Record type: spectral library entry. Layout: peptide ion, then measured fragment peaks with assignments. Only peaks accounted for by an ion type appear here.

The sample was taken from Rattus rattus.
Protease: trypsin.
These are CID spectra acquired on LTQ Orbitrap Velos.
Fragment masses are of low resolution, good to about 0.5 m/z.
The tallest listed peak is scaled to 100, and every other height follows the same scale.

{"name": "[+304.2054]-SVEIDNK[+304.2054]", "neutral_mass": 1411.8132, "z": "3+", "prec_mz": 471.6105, "peaks": [[620.4, 100, "b3"], [565.4, 43, "y2"], [680.4, 32, "y3"], [491.3, 29, "b2"], [733.5, 22, "b4"], [397.3, 22, "y4++"], [663.4, 21, "y3-NH3"], [367.4, 21, "b4++"], [621.4, 19, "b3 isotope"], [340.7, 18, "y3++"], [424.9, 13, "b5++"], [358.2, 12, "b4-H2O++"], [283.3, 11, "y2++"], [566.4, 11, "y2 isotope"], [848.5, 11, "b5"], [548.3, 10, "y2-NH3"], [310.8, 9, "b3++"], [392.3, 9, "b1"], [681.4, 9, "y3 isotope"], [482.0, 8, "b6++"], [662.4, 8, "y3-H2O"], [734.5, 6, "b4 isotope"], [492.3, 6, "b2 isotope"], [434.3, 5, "y1-NH3"], [664.4, 4, "y3-NH3 isotope"], [962.6, 4, "b6"]]}
Reliability: 99%

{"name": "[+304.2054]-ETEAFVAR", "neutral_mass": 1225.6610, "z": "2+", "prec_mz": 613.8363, "peaks": [[793.6, 100, "y7"], [434.3, 56, "b1"], [563.4, 51, "y5"], [794.5, 38, "y7 isotope"], [882.5, 34, "b5"], [664.4, 27, "b3"], [735.5, 26, "b4"], [692.5, 21, "y6"], [981.6, 20, "b6"], [564.4, 17, "y5 isotope"], [775.5, 15, "y7-H2O"], [1052.7, 13, "b7"], [693.5, 10, "y6 isotope"], [492.4, 10, "y4"], [883.5, 10, "b5 isotope"], [535.4, 9, "b2"], [736.5, 9, "b4 isotope"], [517.3, 9, "b2-H2O"], [646.4, 8, "b3-H2O"], [435.5, 8, "b1 isotope"], [982.6, 8, "b6 isotope"], [665.4, 7, "b3 isotope"]]}
Reliability: 99%